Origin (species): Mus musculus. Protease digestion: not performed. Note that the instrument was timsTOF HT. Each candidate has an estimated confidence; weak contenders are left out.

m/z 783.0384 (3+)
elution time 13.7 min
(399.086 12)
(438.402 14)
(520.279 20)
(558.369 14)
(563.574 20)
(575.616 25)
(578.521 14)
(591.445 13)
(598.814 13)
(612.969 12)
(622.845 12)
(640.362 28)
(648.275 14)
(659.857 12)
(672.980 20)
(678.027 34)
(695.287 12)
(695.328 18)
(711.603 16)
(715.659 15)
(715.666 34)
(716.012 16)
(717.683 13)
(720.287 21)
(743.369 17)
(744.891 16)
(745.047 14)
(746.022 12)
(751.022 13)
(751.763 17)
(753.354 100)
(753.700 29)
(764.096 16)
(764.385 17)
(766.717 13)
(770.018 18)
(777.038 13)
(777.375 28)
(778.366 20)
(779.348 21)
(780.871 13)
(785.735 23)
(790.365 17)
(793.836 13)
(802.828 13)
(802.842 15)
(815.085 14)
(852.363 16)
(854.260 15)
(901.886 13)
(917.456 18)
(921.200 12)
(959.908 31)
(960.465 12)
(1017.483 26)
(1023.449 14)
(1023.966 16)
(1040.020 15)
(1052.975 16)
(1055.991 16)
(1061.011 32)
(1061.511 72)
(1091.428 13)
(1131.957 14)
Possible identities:
1) PESNSAEGSDRSEEQVSGAKVIA, high, 90%
Mods: none
Calculated mass: 2346.0935 Da
Precursor error: -0.1 ppm
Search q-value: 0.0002
Neutral mass: 2346.093 Da
Order not fixed by the main ion series: P1-E2, S5-S9, D10-S17, G18-K20, V21-A23
Fragment ions: y6 558.369; y14^2 744.891; precursor-18^3 777.038; precursor-17^3 777.375; y19^2 960.465; y20^2 1017.483; b20^2 1023.449; y21^2 1061.011; y21^2 13C 1061.511